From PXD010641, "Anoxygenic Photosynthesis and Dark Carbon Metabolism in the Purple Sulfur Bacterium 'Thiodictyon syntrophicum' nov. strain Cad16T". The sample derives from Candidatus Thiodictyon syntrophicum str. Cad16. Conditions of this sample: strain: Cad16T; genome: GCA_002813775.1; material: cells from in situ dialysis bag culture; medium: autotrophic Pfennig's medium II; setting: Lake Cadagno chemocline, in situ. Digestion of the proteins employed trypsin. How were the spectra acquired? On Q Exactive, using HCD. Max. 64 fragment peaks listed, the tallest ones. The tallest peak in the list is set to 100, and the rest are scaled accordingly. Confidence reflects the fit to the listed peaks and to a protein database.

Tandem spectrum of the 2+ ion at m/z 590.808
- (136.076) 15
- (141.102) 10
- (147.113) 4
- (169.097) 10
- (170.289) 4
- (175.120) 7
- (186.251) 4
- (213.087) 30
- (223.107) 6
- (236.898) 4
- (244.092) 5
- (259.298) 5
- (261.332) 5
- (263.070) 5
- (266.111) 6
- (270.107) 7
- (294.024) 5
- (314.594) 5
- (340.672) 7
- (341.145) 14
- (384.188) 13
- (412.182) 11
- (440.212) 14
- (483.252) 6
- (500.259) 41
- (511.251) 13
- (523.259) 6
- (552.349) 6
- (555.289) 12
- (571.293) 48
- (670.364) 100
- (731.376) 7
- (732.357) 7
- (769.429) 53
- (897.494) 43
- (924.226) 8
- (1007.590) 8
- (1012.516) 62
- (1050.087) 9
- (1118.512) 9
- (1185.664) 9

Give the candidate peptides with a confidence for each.
APDGAVVAGGPNR
How sure: 0.99
Other contenders: none found

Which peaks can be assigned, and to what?
141.102 -> a2, 169.097 -> b2, 175.120 -> y1, 213.087 -> int PD, 244.092 -> int DGA, 266.111 -> b3-H2O, 270.107 -> int PDG, 341.145 -> b4, 384.188 -> a5, 412.182 -> b5, 440.212 -> int PDGAV, 483.252 -> a6, 500.259 -> y5, 511.251 -> b6, 555.289 -> y12^2+, 571.293 -> y6, 670.364 -> y7, 769.429 -> y8, 897.494 -> y10, 1012.516 -> y11

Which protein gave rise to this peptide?
Uncharacterized protein (THSYN_31835, A0A2K8UJ11), residues 131 to 143.

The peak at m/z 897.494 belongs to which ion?
m/z 897.494 = y10; the last 10 residues (GAVVAGGPNR), charge 1+.